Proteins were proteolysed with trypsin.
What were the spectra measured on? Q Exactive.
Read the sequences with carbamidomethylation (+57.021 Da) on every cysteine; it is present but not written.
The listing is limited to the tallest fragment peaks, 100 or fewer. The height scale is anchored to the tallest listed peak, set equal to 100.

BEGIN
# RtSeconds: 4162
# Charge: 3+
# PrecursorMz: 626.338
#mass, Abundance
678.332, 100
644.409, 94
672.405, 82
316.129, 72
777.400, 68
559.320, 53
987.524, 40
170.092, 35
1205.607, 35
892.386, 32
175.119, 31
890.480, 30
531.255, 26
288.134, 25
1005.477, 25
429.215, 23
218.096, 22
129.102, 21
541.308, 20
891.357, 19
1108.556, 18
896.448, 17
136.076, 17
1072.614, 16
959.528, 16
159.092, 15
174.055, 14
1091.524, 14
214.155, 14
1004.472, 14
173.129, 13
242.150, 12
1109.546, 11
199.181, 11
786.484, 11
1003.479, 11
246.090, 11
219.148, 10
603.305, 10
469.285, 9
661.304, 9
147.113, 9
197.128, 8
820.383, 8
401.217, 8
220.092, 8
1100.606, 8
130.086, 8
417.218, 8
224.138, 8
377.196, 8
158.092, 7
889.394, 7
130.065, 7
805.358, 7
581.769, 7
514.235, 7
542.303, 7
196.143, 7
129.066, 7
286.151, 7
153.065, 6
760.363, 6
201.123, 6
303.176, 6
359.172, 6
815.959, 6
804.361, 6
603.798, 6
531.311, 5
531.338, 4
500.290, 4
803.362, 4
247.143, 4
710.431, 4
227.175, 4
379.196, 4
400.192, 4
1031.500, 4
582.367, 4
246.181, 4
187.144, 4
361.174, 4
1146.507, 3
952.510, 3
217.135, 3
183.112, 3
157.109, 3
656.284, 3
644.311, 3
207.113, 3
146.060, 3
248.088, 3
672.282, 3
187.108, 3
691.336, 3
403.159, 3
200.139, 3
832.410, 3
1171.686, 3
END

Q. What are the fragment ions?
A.
| m/z | ion |
|---|---|
| 157.109 | y1-18 |
| 158.092 | y1-17 |
| 159.092 | immonium W |
| 173.129 | internal-SI-28 |
| 175.119 | y1 |
| 183.112 | internal-SI-18 |
| 201.123 | internal-SI |
| 219.148 | internal-VF-28 |
| 247.143 | internal-VF |
| 286.151 | y2-17 |
| 288.134 | internal-PW[+31.9898]-28 |
| 303.176 | y2 |
| 316.129 | internal-PW[+31.9898] |
| 400.192 | y3-17 |
| 417.218 | y3 |
| 429.215 | internal-IPW[+31.9898] |
| 514.235 | y4-17 |
| 531.255 | y4 |
| 541.308 | b5-18 |
| 559.320 | b5 |
| 603.305 | y9^2 |
| 644.409 | a6 |
| 661.304 | y5-17 |
| 672.405 | b6 |
| 678.332 | y5 |
| 760.363 | y6-17 |
| 777.400 | y6 |
| 890.480 | y7 |
| 959.528 | a8 |
| 987.524 | b8 |
| 1072.614 | a9 |
| 1091.524 | y8-17 |
| 1100.606 | b9 |
| 1108.556 | y8 |
| 1205.607 | y9 |

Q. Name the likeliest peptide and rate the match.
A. RTITSIPW[+31.9898]IVFNNQR (prob. 0.90)